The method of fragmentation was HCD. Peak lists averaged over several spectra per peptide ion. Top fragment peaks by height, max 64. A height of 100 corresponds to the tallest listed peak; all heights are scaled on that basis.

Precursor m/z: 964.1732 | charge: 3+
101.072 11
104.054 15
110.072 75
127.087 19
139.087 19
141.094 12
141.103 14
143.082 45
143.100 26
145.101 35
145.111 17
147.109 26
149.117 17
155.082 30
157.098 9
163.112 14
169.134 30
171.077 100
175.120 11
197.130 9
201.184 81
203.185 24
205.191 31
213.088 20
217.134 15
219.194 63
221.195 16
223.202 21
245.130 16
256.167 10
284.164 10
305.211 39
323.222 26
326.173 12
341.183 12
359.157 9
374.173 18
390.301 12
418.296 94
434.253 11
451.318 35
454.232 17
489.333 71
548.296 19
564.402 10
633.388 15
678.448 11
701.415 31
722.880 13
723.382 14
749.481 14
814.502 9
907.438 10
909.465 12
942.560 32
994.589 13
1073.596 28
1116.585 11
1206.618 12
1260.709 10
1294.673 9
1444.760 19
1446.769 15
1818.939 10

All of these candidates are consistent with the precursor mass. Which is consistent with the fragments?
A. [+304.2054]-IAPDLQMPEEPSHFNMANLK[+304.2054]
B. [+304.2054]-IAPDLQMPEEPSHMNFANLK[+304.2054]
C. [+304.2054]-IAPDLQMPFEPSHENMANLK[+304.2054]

[+304.2054]-IAPDLQMPFEPSHENMANLK[+304.2054], listed as C. b and y ions matched in the spectrum: 12 for A, 11 for B and 14 for C.

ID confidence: 0.99
Peak assignments:
451.32  y1
564.40  y2
678.45  y3
749.48  y4
1444.76  y10
722.88  y10 2+
909.47  y13 2+
418.30  b1
489.33  b2
701.42  b4
814.50  b5
942.56  b6
1073.60  b7
1446.77  b10
390.30  a1
326.17  int. PDL
374.17  int. PFE
454.23  int. PDLQ
101.07  imm Q
104.05  imm M
110.07  imm H
305.21  tag ion
723.38  y10 2+ isotope